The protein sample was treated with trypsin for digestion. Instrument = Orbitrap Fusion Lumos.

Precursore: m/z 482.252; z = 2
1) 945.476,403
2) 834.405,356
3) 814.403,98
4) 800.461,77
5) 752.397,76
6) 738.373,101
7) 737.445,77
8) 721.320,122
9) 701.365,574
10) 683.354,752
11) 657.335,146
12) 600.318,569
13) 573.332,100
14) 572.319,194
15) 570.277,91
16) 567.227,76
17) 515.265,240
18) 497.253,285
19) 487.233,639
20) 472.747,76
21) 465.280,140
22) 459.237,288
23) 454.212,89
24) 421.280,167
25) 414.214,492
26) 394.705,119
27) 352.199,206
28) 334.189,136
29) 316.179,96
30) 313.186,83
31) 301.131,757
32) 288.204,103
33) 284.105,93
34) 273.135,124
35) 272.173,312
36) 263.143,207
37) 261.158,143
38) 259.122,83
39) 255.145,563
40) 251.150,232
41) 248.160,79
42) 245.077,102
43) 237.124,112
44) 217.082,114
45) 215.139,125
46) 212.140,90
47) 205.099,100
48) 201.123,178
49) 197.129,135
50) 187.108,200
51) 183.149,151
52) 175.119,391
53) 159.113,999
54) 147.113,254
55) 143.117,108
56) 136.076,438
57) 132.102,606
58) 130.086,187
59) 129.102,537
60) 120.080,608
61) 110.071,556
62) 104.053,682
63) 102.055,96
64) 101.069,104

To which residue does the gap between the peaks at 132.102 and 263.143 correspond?
Here the gap is 131.041, a match for methionine (M) with its residue mass of 131.040.

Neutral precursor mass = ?
With 1.00728 as the proton mass, (m/z − 1.00728) × 2 = 962.489 Da.

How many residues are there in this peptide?
8 amino acid residues.

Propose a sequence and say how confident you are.
SVYHLTML, probability 0.98

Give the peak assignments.
a2 at 159.113, b6-H2O at 683.354, immonium M at 104.053, b4 at 487.233, y1 at 132.102, b6 at 701.365, b5 at 600.318, immonium H at 110.071, internal YHL at 414.214, immonium Y at 136.076, a4 at 459.237, internal YHLT at 515.265, y2 at 263.143, internal HLT at 352.199, b2 at 187.108, a5 at 572.319, internal HLT-H2O at 334.189, b7-H2O at 814.403

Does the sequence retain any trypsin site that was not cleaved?
The peptide contains none.